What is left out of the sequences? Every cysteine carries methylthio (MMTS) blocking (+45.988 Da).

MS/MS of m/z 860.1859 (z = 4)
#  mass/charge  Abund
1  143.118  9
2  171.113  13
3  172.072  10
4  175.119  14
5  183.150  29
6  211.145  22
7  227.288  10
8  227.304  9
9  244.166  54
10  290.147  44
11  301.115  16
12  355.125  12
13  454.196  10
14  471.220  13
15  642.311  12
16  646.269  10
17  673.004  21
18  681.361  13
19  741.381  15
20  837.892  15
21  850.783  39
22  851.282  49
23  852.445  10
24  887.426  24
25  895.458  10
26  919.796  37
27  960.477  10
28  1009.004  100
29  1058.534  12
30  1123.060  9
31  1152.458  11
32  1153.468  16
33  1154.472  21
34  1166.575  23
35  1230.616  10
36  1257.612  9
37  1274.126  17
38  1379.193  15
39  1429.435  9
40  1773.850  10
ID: VANGEPLPLSQSEVPMSGHAFEARIYAENVPK 90%
Chemical formula: C152H237N41O48S | Theoretical neutral mass: 3436.7085 Da | Error: +1.7 ppm | Backbone bonds with an ion: 11 of 31
Labelled peaks:
- a2, 143.118
- b2, 171.113
- int(NG), 172.072
- int(PL-CO), 183.150
- int(PL), 211.145
- y2, 244.166
- int(NGE), 301.115
- b5-NH3, 454.196
- b5, 471.220
- int(PLSQSE), 642.311
- y18(3+), 673.004
- b7, 681.361
- y25(3+), 919.796
- y17(2+), 960.477
- y18(2+), 1009.004
- y19(2+), 1058.534
- y20(2+), 1123.060
- y21(2+), 1166.575
- y22(2+), 1230.616
- y23(2+), 1274.126
- y25(2+), 1379.193

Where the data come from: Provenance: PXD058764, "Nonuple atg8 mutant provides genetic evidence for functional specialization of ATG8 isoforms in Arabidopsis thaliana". Source species: Arabidopsis thaliana. The study tests whether the nine ATG8 isoforms of Arabidopsis thaliana have specialised functions, using a nonuple atg8 mutant complemented with single isoforms. Proximity labelling proteomics (TurboID fused to ATG8A or ATG8H, with TurboID alone as control) in seedlings under nitrogen starvation or control medium identifies isoform-specific interactors. Conditions of this sample: strain: Col-0; material: seedlings, 7-day-old; extract: streptavidin pull-down of biotinylated proteins, on-bead trypsin digest. enzyme=trypsin. Run on Orbitrap Exploris 480, fragmented with HCD.